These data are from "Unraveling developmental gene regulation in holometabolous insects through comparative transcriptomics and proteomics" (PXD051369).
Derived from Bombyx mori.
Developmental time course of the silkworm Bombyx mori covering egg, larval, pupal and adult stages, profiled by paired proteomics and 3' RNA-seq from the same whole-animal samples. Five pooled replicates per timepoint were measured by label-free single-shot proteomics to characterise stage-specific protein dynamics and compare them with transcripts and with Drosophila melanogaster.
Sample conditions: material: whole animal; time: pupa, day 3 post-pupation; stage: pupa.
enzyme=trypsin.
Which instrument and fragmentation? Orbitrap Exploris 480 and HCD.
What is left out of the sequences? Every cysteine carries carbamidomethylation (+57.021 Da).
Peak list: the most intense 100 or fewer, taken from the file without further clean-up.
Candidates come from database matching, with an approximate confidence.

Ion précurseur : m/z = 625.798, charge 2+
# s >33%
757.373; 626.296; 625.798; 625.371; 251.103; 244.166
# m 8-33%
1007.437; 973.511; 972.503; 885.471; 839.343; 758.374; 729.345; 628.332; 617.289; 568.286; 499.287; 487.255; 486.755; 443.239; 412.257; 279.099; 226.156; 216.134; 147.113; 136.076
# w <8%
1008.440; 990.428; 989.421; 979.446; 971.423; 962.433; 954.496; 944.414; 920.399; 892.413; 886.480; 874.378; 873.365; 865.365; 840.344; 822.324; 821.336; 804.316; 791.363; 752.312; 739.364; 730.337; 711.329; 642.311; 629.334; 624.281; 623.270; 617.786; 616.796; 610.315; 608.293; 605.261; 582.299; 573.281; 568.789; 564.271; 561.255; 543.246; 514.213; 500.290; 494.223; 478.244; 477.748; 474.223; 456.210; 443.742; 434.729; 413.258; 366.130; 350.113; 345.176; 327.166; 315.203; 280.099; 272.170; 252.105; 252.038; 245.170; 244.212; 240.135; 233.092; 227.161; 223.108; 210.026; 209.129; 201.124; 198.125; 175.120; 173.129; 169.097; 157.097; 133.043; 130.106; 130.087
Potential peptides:
1. DYSKEESPAPK	secure
Chemical formula: C54H83N13O21 | Calculated mass: 1249.5826 Da | Explained intensity: 85% | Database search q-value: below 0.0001 | Species: Bombyx mori | Measured neutral mass: 1249.581 Da
Fragment annotation:
mz,ion
244.166,y2
251.103,a2
625.798,precursor^2
757.373,y7
626.296,precursor^2+i
972.503,y9
486.755,y9^2
216.134,int SK
147.113,y1
885.471,y8
279.099,b2
226.156,y2-H2O
412.257,y4
628.332,y6
499.287,y5
443.239,y8^2
1007.437,b9
568.286,y10^2
758.374,y7+i
839.343,b7
136.076,Imm-Y
487.255,y9^2+i
973.511,y9+i
617.289,precursor-NH3^2
130.087,y1-NH3
245.170,y2+i
568.789,y10^2+i
315.203,y3
1008.440,b9+i
886.480,y8+i
623.270,b5
616.796,precursor-H2O^2
989.421,b9-H2O
739.364,y7-H2O
752.312,b6
252.105,a2+i
198.125,int SK-H2O
821.336,b7-H2O
605.261,b5-H2O
443.742,y8^2+i
366.130,b3
954.496,y9-H2O
478.244,y9-NH3^2
990.428,b9-H2O+i
477.748,y9-H2O^2
434.729,y8-NH3^2
840.344,b7+i
979.446,a9
345.176,int SKE
617.786,precursor-NH3^2+i
629.334,y6+i
327.166,int SKE-H2O
413.258,y4+i
227.161,y2-H2O+i
822.324,b7-NH3
474.223,int SKEE
494.223,b4
169.097,int PA
500.290,y5+i
280.099,b2+i